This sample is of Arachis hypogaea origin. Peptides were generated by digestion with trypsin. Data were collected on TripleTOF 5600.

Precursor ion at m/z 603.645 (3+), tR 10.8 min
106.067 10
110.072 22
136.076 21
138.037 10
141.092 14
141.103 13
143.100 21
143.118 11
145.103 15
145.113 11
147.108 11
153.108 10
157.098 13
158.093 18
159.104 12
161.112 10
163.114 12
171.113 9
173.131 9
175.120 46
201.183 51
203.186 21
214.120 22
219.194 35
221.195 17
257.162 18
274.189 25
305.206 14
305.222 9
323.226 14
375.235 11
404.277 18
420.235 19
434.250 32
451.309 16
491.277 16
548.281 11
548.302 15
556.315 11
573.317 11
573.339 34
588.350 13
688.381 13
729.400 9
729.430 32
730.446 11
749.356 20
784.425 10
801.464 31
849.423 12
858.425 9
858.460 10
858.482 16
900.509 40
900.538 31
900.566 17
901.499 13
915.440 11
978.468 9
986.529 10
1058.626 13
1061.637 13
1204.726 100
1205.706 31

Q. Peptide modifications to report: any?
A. Yes. Reportable: an iTRAQ 8-plex tag on the N-terminus.

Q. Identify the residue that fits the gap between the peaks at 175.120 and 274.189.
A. The gap equals 99.069 and corresponds to valine (V), which has a residue mass of 99.068.

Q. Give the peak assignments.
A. y1 at 175.120, y2 at 274.189, y5 at 573.339, y7 at 729.430, y8 at 858.482, b2 at 548.302, y1-NH3 at 158.093, y2-NH3 at 257.162, y5-NH3 at 556.315, internal-GVG at 214.120

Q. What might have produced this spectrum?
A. [iTRAQ8plex]-ENSNTTEGVGLEVR, firm, 99%

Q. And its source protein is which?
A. Uncharacterized protein (Ahy_A08g040019, A0A445BY01), residues 1029 to 1042 (not unique: other genes encoding it, 3).

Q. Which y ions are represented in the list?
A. y1, y2, y5, y7 and y8.